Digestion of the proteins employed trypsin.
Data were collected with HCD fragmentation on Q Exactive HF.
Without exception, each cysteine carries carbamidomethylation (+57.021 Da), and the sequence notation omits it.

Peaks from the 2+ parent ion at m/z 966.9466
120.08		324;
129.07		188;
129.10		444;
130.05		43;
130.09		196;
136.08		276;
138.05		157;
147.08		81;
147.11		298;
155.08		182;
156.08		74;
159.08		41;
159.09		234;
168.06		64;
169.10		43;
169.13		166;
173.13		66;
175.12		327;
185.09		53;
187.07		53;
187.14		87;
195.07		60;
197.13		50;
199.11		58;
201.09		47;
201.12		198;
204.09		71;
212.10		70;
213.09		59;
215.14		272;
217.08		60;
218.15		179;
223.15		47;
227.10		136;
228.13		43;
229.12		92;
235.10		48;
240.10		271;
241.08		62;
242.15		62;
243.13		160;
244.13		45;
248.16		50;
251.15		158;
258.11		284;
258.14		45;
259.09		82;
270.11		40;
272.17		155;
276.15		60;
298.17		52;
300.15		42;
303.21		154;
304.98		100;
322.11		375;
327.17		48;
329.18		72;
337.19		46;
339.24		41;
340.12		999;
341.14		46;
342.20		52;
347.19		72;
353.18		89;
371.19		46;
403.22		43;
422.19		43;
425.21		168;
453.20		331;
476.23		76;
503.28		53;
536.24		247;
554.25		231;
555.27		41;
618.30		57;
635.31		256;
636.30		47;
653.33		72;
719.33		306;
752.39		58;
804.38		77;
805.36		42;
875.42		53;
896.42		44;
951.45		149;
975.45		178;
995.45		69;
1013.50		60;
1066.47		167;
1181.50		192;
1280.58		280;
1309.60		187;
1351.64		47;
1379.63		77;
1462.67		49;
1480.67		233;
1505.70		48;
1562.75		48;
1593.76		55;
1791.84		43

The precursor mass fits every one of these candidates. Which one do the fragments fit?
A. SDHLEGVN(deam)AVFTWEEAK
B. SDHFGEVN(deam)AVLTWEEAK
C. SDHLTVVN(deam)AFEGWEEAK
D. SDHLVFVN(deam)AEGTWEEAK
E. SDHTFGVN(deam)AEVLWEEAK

Best fit: C
Matching b and y ions: 10 for A, 7 for B, 18 for C, 9 for D and 7 for E.

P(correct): 0.99
Fragment ions: 120.08 -> immonium F, 129.10 -> y1-H2O, 130.09 -> y1-NH3, 147.11 -> y1, 159.09 -> immonium W, 187.07 -> int N(deam)A, 187.14 -> int LT-CO, 197.13 -> int LT-H2O, 201.09 -> int EA, 201.12 -> y2-NH3, 215.14 -> int LT, 218.15 -> y2, 223.15 -> int HL-CO, 241.08 -> int EE-H2O, 251.15 -> int HL, 259.09 -> int EE, 322.11 -> b3-H2O, 329.18 -> y3-H2O, 340.12 -> b3, 347.19 -> y3, 425.21 -> b8-H2O²⁺, 453.20 -> b4, 476.23 -> y4, 536.24 -> b5-H2O, 554.25 -> b5, 635.31 -> b6-H2O, 636.30 -> b12²⁺, 653.33 -> b6, 719.33 -> y6, 752.39 -> b7, 995.45 -> y8, 1066.47 -> y9, 1181.50 -> y10, 1280.58 -> y11, 1379.63 -> y12, 1462.67 -> y13-H2O, 1480.67 -> y13, 1593.76 -> y14